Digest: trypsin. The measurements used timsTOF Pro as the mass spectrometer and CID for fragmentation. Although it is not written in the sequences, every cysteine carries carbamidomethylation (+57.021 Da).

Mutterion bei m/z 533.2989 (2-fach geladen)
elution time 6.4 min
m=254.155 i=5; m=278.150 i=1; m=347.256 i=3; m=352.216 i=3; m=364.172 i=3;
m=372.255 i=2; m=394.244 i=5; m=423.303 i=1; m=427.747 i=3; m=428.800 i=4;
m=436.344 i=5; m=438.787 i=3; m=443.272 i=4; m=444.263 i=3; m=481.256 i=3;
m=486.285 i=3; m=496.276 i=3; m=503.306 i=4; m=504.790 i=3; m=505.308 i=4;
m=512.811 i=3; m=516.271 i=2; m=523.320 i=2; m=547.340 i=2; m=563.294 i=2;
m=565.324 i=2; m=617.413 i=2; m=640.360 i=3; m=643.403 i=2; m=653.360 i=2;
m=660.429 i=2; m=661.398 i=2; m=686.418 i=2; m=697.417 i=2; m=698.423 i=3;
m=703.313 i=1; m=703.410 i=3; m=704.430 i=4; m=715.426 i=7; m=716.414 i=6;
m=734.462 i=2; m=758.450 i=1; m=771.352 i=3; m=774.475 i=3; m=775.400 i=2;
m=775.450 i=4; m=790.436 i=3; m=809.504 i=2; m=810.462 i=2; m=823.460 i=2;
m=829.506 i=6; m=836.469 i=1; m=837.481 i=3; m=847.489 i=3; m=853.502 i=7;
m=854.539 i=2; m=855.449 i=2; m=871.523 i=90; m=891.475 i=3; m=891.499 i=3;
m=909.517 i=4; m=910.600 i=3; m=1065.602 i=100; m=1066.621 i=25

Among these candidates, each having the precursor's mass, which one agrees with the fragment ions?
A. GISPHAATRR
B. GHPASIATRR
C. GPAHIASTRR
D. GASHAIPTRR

B. Counting the matched b and y ions gives 4 for A, 7 for B, 4 for C and 2 for D.

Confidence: fairly confident
Matched peaks:
m/z 352.216: y(6)++
m/z 427.747: y(8)-NH3++
m/z 486.285: y(4)-NH3+
m/z 496.276: y(9)-NH3++
m/z 503.306: y(4)+
m/z 504.790: y(9)++
m/z 563.294: b(6)+
m/z 703.410: y(6)+
m/z 853.502: y(8)-H2O+
m/z 871.523: y(8)+
m/z 891.475: b(9)+